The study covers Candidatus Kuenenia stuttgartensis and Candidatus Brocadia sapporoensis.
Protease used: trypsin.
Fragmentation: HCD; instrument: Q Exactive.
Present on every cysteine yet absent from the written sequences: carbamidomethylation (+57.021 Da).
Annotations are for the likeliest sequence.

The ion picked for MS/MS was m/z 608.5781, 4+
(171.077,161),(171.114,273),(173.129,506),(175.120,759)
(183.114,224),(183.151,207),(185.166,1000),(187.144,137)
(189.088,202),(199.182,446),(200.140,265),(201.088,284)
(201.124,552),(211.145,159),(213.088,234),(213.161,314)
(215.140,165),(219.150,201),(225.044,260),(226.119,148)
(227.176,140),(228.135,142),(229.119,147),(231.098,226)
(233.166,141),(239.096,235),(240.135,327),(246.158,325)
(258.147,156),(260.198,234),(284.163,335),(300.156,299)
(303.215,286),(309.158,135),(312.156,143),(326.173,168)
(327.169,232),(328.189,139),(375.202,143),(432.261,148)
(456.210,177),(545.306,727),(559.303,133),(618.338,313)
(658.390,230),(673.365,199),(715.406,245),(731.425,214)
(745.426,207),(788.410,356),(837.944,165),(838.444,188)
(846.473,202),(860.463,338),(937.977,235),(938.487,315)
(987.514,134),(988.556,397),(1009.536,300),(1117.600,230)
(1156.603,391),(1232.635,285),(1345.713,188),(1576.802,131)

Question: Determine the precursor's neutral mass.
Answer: From (m/z − 1.00728) × 4 we get 2430.283 Da.

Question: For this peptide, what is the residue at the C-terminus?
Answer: R, arginine.

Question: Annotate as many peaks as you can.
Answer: 175.120: y1 | 240.135: b3-H2O | 258.147: b3 | 300.156: VAE internal | 303.215: y2 | 327.169: b4-H2O | 432.261: y3 | 559.303: y8 2+ | 618.338: y4 | 673.365: y10 2+ | 731.425: y5 | 788.410: y12 2+ | 837.944: y13 2+ | 838.444: y13 2+ 13C | 860.463: y6 | 937.977: y15 2+ | 938.487: y15 2+ 13C | 987.514: y16 2+ | 988.556: y7 | 1117.600: y8 | 1232.635: y9 | 1345.713: y10

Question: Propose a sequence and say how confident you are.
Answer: GVTSIVAEVTELDEKEIWEKR
Confidence: 99%

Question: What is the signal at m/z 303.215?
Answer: The ion y2 accounts for m/z 303.215: the last 2 residues (KR), charge 1+.

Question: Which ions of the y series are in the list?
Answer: y1, y2, y3, y4, y5, y6, y7, y8, y9, y10, y12, y13, y15 and y16.

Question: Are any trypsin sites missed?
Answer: n = 2; after K15 and K20.